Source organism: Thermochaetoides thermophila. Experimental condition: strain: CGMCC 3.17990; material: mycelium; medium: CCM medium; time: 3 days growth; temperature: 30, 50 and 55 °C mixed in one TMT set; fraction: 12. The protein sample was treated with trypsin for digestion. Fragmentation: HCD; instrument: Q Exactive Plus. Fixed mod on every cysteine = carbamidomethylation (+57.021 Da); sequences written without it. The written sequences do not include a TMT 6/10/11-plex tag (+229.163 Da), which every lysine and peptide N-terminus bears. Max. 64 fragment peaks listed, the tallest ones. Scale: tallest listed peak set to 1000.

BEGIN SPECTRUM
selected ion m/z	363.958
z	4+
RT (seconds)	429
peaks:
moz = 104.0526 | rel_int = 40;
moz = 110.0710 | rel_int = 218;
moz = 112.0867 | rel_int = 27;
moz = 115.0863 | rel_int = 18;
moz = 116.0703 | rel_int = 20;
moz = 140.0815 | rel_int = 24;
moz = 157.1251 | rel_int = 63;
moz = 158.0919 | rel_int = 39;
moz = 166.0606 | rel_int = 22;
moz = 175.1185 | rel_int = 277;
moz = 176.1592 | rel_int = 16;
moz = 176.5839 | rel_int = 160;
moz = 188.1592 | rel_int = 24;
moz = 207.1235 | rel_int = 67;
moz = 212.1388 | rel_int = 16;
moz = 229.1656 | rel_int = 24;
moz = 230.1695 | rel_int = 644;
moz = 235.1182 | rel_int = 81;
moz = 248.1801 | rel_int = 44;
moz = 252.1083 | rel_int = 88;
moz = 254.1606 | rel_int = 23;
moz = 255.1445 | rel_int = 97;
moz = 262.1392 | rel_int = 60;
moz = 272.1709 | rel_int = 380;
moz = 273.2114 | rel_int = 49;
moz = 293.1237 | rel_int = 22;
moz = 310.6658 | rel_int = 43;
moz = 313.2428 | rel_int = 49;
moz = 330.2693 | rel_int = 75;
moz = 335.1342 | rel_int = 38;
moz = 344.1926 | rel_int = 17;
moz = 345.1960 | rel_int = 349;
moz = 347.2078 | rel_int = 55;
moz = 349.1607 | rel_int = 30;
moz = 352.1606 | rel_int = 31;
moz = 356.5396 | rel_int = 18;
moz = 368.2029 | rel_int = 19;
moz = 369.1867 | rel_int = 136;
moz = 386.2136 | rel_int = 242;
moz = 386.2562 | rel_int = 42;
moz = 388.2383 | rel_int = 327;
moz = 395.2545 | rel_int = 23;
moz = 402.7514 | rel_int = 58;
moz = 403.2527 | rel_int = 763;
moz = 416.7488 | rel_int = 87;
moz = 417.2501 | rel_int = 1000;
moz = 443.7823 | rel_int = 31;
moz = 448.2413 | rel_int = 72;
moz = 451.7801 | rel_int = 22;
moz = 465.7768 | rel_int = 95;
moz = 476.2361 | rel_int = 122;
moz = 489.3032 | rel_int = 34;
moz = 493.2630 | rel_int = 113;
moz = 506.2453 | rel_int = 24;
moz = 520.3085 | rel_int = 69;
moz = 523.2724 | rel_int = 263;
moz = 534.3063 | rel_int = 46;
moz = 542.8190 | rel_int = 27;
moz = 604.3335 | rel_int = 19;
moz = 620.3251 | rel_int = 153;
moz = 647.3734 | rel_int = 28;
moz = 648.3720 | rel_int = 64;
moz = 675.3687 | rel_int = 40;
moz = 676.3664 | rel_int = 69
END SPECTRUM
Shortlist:
  DMKPHNPR: 99%
Modifications: only the fixed ones; Molecular formula: C57[13C]8H107N17[15N]2O16S; Monoisotopic mass: 1451.8073 Da; Bonds covered: 7 of 7; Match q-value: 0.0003; Protein match: cyclin-dependent kinase (CTHT_0036610, G0S7K2); Protein positions: 115-122; Organism: Chaetomium thermophilum; Order taken from the database: none
Fragment annotation: 175.1185 is y1 | 272.1709 is y2 | 386.2136 is y3 | 523.2724 is y4 | 262.1392 is y4++ | 620.3251 is y5 | 310.6658 is y5++ | 345.1960 is b1 | 476.2361 is b2 | 417.2501 is b3++ | 465.7768 is b4++ | 534.3063 is b5++ | 356.5396 is b5+++ | 158.0919 is y1-NH3 | 254.1606 is y2-H2O | 255.1445 is y2-NH3 | 368.2029 is y3-H2O | 369.1867 is y3-NH3 | 506.2453 is y4-NH3 | 448.2413 is a2 | 207.1235 is PH-CO internal | 235.1182 is PH internal | 252.1083 is HN internal | 349.1607 is PHN internal | 489.3032 is MK internal | 104.0526 is immonium M | 110.0710 is immonium H | 112.0867 is immonium R-NH3 | 230.1695 is tag ion